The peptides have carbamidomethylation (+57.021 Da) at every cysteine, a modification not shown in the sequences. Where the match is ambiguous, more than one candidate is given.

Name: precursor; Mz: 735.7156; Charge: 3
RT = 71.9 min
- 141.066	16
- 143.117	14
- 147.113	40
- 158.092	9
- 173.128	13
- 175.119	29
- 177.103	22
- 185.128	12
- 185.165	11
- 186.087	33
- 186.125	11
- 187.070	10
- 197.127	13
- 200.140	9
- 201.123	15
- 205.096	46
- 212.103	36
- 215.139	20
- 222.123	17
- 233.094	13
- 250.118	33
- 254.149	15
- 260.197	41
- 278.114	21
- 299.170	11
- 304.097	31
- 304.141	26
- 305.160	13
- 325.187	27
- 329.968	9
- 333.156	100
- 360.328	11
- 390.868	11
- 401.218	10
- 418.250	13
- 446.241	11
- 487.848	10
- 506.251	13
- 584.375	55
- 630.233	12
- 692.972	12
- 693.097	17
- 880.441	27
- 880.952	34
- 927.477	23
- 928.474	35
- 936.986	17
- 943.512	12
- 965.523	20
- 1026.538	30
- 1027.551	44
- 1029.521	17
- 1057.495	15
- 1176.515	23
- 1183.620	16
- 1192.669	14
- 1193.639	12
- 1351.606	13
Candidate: FGQLGLNDENDRYVPNLLK
Confidence in the match: highly likely, 90%
Other candidates: n/a
Mods: none; Formula: C98H153N27O31; Calculated mass: 2204.1226 Da; Matched intensity: 37%; Cleavages seen: 7 of 18; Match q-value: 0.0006; Measured neutral mass: 2204.125 Da; Stretches of unproven order: G5-V14, P15-L17
Identified fragments: 147.11 y1, 260.20 y2, 584.38 y5, 880.44 y15++, 936.99 y16++, 1029.52 y18++, 205.10 b2, 333.16 b3, 446.24 b4, 928.47 y16-NH3++, 177.10 a2, 305.16 a3, 299.17 internal GQL, 325.19 internal PNL

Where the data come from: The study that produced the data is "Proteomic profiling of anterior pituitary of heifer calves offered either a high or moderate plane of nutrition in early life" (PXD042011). Organism(s): Bos taurus. Proteins were cut into peptides with trypsin. The peptide ions were fragmented by HCD; the mass spectrometer was Q Exactive HF.